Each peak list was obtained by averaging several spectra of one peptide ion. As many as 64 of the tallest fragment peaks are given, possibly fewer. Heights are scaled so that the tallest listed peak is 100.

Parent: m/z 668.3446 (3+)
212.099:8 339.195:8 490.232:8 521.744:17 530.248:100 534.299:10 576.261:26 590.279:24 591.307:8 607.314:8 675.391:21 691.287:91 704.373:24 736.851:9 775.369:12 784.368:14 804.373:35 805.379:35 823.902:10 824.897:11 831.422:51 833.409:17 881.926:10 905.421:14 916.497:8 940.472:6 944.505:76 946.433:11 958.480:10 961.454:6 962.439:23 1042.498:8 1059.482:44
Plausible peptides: {"IGAPPPPSGGLPGTLN[+0.9840]SDQAR": "85%", "something unlisted": "15%"}
Molecular formula: C86H139N25O30; Calculated mass: 2002.0120 Da; Intensity explained: 74%; Protein: Oxygen-evolving enhancer protein 3-1, chloroplastic (PSBQ1, Q41048); Location: 76-96; Stretches of unproven order: I1-P4, P6-G10, S17-R21
Assigned peaks:
212.099 8 none
339.195 8 b4
490.232 8 none
521.744 17 y10-NH3 2+
530.248 100 y10 2+
534.299 10 none
576.261 26 y5
590.279 24 none
591.307 8 none
607.314 8 none
675.391 21 none
691.287 91 y6
704.373 24 none
736.851 9 none
775.369 12 y16-H2O 2+
784.368 14 y16 2+
804.373 35 y7
805.379 35 y7 isotope
823.902 10 y17-H2O 2+
824.897 11 none
831.422 51 b10
833.409 17 none
881.926 10 none
905.421 14 y8
916.497 8 a11
940.472 6 none
944.505 76 b11
946.433 11 none
958.480 10 none
961.454 6 none
962.439 23 y9
1042.498 8 none
1059.482 44 y10

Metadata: The origin of the sample is Zea mays. Frag. method: CID.